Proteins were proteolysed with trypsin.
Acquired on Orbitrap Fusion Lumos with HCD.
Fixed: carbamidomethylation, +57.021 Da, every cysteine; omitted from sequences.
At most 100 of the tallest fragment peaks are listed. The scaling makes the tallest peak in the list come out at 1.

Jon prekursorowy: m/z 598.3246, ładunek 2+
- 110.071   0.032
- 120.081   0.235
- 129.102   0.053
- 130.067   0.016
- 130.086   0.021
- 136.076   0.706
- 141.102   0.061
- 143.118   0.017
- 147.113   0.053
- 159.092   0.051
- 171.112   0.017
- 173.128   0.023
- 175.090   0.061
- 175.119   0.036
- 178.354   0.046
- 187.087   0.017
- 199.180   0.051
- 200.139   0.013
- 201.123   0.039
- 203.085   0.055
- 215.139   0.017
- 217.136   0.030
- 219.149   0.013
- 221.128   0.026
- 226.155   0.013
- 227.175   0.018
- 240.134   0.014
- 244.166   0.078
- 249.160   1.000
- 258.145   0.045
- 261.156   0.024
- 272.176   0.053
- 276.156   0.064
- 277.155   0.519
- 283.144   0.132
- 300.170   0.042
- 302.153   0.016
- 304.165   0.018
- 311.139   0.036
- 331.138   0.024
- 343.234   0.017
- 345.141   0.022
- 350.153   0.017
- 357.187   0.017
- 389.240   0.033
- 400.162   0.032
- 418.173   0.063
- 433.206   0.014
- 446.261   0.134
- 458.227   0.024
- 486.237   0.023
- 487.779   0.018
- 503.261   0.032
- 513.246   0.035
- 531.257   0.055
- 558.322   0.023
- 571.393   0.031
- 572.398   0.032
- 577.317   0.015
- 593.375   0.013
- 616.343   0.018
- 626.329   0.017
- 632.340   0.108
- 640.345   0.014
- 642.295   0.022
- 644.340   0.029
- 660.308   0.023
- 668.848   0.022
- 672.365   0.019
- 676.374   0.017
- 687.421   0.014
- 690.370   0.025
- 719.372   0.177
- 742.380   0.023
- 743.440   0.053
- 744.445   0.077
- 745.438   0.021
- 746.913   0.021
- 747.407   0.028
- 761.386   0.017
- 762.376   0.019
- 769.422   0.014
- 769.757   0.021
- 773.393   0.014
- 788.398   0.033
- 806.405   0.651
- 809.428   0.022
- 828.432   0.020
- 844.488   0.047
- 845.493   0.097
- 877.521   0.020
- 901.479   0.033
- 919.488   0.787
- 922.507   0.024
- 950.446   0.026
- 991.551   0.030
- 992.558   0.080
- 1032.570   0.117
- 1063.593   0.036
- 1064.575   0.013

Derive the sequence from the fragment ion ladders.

Precursor m/z = 598.3246, charge = 2+, neutral mass = 1194.635 Da.

y series (read from the C-terminus; start 19.018, water plus a proton):
y1 147.113: +128.095 = K
y2 276.156: +129.043 = E
y3 389.240: +113.084 = L/I
y4 446.261: +57.021 = G
y5 632.340: +186.079 = W
y6 719.372: +87.032 = S
y7 806.405: +87.033 = S
y8 919.488: +113.083 = L/I
y9 1032.570: +113.082 = L/I
Last y -> MH+ (whole peptide): 163.07 = Y

The peptide matched here is YLISSWGIEK; its mass is calculated as 1194.628 Da. The steps do not tell L from I, so the letters chosen there are not shown by the ladders.

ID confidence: 0.99
Ions assigned: 147.113 -> y1 +K; 276.156 -> y2 +E; 389.240 -> y3 +I; 446.261 -> y4 +G; 632.340 -> y5 +W; 719.372 -> y6 +S; 806.405 -> y7 +S; 919.488 -> y8 +I; 1032.570 -> y9 +L; 277.155 -> b2 +YL; 129.102 -> y1-H2O; 130.086 -> y1-NH3; 258.145 -> y2-H2O; 788.398 -> y7-H2O; 901.479 -> y8-H2O; 249.160 -> a2; 143.118 -> int GI-CO; 171.112 -> int GI; 173.128 -> int IS-CO; 199.180 -> int LI-CO; 201.123 -> int IS; 227.175 -> int LI; 331.138 -> int SWG; 418.173 -> int SSWG; 486.237 -> int WGIE; 136.076 -> imm. Y; 159.092 -> imm. W
Probable co-eluting peptide: MAFTGDAVLIR (2+, m/z 597.32): 175.119 -> y1; 203.085 -> b2; 350.153 -> b3; 571.393 -> y5; 743.440 -> y7; 844.488 -> y8; 991.551 -> y9